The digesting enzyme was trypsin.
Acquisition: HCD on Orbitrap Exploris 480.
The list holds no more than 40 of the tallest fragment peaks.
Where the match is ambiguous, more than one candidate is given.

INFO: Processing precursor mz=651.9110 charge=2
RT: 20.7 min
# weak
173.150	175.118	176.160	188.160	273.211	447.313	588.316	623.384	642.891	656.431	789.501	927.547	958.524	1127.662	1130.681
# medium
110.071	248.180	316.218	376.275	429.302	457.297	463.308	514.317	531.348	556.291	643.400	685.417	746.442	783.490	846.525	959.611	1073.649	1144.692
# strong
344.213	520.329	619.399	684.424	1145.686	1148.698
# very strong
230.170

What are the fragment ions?
230.170 is intact tag, 316.218 is a1, 344.213 is b1, 376.275 is y1, 429.302 is a2, 457.297 is b2, 463.308 is y2, 514.317 is b3, 520.329 is y3, 619.399 is y4, 643.400 is p-NH3++, 656.431 is a4, 684.424 is b4, 783.490 is b5, 789.501 is y5, 846.525 is y6, 927.547 is b7, 959.611 is y7

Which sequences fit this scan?
(tmt)-NLGK(ac)VGSK(tmt)
Reliability: fairly confident

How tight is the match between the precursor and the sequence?
Using the theoretical m/z of 651.9109, one obtains an error of +0.1 ppm.

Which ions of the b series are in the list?
b1, b2, b3, b4, b5 and b7.

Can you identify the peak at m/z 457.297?
m/z: 457.297 | Ion: b2 | Description: the first 2 residues (NL), charge 1+

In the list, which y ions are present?
y1, y2, y3, y4, y5, y6 and y7.